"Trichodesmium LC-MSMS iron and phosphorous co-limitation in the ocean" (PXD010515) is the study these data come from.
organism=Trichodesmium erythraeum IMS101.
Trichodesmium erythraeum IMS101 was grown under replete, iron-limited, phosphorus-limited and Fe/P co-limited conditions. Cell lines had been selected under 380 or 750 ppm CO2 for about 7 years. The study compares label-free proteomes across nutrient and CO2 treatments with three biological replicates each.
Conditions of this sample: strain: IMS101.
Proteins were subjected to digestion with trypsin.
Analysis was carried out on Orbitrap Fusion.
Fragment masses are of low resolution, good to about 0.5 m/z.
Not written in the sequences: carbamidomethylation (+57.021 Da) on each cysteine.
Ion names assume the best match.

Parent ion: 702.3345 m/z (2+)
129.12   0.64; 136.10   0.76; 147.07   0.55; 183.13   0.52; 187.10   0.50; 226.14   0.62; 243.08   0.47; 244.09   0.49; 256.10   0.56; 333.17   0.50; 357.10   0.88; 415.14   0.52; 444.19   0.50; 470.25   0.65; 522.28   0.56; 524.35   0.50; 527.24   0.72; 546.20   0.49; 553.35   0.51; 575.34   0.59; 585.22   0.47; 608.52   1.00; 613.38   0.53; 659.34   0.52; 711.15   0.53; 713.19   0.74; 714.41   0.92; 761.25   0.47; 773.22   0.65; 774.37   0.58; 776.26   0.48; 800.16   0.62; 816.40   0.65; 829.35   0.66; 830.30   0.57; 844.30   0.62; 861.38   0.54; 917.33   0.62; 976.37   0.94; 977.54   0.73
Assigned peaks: 147.07 is y1 | 333.17 is y3 | 470.25 is y4 | 714.41 is y6 | 829.35 is y7 | 415.14 is y7++ | 976.37 is y8 | 524.35 is y9++ | 357.10 is b3 | 575.34 is b5 | 129.12 is y1-H2O | 977.54 is y8 isotope
Match: INEAFDLMHEGK
P(correct): 98%
Error: -0.5 ppm; Share of listed intensity explained: 33%; Cleavages seen: 7 of 11; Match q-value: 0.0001; Source protein: S-(hydroxymethyl)glutathione dehydrogenase (Tery_2840, Q110R0); Precursor neutral mass: 1402.654 Da